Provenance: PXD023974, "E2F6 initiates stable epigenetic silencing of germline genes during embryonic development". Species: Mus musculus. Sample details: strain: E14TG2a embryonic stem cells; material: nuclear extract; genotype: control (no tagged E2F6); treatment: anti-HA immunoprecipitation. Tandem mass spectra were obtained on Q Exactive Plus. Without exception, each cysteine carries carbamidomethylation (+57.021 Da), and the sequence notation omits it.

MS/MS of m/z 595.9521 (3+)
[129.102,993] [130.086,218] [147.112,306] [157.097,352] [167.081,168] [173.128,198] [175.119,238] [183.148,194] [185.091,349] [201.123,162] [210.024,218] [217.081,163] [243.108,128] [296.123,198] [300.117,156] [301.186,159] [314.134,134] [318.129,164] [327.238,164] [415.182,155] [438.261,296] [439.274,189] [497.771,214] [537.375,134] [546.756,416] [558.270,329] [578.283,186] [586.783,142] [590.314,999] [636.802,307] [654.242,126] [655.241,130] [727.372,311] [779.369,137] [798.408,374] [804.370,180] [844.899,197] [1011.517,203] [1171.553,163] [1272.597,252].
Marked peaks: 129.102 y1-H2O+, 130.086 y1-NH3+, 147.112 y1+, 157.097 a2+, 167.081 b2-H2O+, 173.128 TV-CO internal, 185.091 b2+, 201.123 TV internal, 217.081 SE internal, 296.123 b3-H2O+, 300.117 SET-H2O internal, 314.134 b3+, 318.129 SET internal, 415.182 b4+, 590.314 y6+, 636.802 y12++, 727.372 y7+, 798.408 y8+, 844.899 y16++, 1011.517 y10+, 1171.553 y11+, 1272.597 y12+
Best match: PSETVTCNVAHPASSTK 99%
Modifications: only the fixed ones; Formula: C73H120N22O28S; Calculated monoisotopic mass: 1784.8363 Da; Cleavages seen: 11 of 16; From protein: Ig gamma-1 chain C region, membrane-bound form (Ighg1, P01869)